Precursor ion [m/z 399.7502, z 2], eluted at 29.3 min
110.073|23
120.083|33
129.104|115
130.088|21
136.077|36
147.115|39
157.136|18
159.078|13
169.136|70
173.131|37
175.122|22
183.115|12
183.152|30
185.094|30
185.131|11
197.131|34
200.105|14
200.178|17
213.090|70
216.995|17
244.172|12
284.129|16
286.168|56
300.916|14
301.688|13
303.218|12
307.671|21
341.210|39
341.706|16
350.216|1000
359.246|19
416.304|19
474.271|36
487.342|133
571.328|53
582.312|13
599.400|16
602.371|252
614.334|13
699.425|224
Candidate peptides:
1. VPDAIRK: 0.99
Modified residues: none | Molecular formula: C35H63N11O10 | Intensity explained: 81% | Bonds covered: 6 of 6 | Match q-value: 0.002 | Protein: Small ribosomal subunit protein uS5 (rpsE, A0A1D2L5F4) | Peptide ends: one end was not made by the enzyme
Peak labels:
350.216 → y(6)++
602.371 → y(5)+
699.425 → y(6)+
487.342 → y(4)+
129.104 → y(1)-H2O+
169.136 → a(2)+
213.090 → PD internal
341.210 → y(6)-H2O++
147.115 → y(1)+
197.131 → b(2)+
185.094 → PD-CO internal
130.088 → y(1)-NH3+
416.304 → y(3)+
157.136 → AI-CO internal
284.129 → PDA internal
341.706 → y(6)-NH3++
301.688 → y(5)++
244.172 → y(4)++
303.218 → y(2)+
185.131 → AI internal

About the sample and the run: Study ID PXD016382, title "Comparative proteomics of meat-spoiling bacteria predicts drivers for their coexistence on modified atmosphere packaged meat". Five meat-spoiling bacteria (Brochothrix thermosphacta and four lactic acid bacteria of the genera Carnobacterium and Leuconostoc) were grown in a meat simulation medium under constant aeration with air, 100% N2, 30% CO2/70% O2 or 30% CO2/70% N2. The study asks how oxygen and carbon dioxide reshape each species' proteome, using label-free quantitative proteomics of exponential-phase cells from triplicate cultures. Proteolytic enzyme: trypsin. Spectra were recorded on Q Exactive HF-X using HCD fragmentation.